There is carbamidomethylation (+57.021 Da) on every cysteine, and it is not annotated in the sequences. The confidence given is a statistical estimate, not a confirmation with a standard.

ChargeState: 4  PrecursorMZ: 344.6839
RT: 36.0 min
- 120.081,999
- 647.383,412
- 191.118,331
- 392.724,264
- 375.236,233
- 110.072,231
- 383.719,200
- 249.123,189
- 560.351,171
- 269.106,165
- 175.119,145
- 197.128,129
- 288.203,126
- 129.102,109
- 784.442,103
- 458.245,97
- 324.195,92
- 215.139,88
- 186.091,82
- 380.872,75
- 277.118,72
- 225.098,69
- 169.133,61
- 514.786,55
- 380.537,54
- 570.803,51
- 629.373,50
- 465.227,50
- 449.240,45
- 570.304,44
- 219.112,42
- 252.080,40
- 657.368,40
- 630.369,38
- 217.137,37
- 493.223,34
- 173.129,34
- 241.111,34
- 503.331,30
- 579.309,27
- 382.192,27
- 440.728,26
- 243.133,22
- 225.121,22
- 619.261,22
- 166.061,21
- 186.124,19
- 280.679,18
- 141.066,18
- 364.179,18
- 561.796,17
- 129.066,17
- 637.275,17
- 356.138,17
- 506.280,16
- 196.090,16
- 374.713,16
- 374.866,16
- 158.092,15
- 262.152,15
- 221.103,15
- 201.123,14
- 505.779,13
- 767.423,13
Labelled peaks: immonium H 110.072 | immonium F 120.081 | y1-NH3 158.092 | int SI-CO 173.129 | y1 175.119 | int GK 186.124 | a2 191.118 | int SI 201.123 | int EL-CO 215.139 | b2 219.112 | int HS 225.098 | int EL-H2O 225.121 | int MH-CO 241.111 | int EL 243.133 | int FE-CO 249.123 | y7+++ 262.152 | int MH 269.106 | int FE 277.118 | y5++ 280.679 | y2 288.203 | y6++ 324.195 | int MHS 356.138 | y3 375.236 | int LMH 382.192 | y7-H2O++ 383.719 | y7++ 392.724 | y8-H2O++ 449.240 | y8++ 458.245 | y4 503.331 | y9-H2O++ 505.779 | y9-H2O++ iso1 506.280 | y9++ 514.786 | y5 560.351 | y10-H2O++ 570.304 | y10-H2O++ iso1 570.803 | y10++ 579.309 | y6-H2O 629.373 | y6 647.383 | y7 784.442
Peptide matches:
- AFELMHSGKSIR | confident
Mass error: -1.0 ppm; Cleavages seen: 10 of 11; Neutral mass: 1374.706 Da; Order taken from the database: A1-F2

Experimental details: Taxon: Homo sapiens. Protein cleavage by trypsin. Fragmentation mode: HCD.